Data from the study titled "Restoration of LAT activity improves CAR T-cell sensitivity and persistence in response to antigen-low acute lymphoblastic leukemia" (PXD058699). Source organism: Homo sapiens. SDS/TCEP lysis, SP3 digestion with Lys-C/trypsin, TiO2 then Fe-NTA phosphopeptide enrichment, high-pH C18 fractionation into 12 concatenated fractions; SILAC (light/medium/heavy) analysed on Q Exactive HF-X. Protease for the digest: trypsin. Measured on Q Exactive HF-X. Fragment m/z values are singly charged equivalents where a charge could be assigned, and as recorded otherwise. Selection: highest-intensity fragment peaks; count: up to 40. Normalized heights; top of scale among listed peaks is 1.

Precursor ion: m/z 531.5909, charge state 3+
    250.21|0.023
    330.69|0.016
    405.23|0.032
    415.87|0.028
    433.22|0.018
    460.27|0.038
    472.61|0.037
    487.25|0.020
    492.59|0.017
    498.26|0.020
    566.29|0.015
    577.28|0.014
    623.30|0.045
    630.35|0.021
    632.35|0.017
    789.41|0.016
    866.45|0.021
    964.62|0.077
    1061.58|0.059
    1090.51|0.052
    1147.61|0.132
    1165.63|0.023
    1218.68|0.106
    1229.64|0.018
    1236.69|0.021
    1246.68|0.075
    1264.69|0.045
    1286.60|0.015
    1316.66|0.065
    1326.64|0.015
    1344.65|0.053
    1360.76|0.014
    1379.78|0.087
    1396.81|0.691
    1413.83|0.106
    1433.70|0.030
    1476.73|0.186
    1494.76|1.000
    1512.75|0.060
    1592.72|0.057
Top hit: LSEPLEVS(ph)FM(ox)NVK(+4)
P(correct): 0.30
Next best: LS(ph)EPLEVSFM(ox)NVK(+4), 0.05
Same sequence; the site is what is uncertain.
Observed mass: 1591.751 Da
Annotated peaks under the best match: 250.21 y2 | 623.30 y10-H2O++ | 1165.63 y10-H3PO4 | 1344.65 b12-H3PO4